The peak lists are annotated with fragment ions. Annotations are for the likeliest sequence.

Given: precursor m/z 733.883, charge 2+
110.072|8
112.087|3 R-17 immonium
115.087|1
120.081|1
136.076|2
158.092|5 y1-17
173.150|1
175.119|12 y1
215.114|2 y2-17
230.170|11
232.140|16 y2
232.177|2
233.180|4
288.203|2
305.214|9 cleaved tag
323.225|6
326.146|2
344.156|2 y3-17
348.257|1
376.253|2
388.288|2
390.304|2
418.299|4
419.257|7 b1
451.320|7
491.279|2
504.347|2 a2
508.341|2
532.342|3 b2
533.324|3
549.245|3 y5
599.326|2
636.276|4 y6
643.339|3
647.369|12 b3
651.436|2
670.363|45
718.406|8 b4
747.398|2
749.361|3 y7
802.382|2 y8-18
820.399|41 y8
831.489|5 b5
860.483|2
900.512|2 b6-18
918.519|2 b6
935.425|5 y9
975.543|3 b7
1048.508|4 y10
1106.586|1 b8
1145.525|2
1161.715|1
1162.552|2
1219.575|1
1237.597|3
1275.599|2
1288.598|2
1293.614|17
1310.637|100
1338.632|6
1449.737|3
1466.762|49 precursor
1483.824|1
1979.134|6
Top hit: [TMTpro]-NIDALSGMEGR (prob. 99%)
Mods: a TMTpro tag on the N-terminus | Calculated monoisotopic mass: 1465.7520 Da | Matched intensity: 43% | Bond coverage: 10 of 10 | Organism: Python bivittatus | Observed mass: 1465.751 Da | Order taken from the database: none

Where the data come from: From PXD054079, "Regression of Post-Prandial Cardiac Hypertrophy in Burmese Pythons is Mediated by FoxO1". The material is from Python bivittatus. The sample: material: heart ventricle tissue; mixed: pooled feeding timepoints (TMT multiplex). The digest was prepared with trypsin. Mass spectrometer used: Q Exactive HF-X. Charge deconvolution was applied to those fragments whose charge was readable.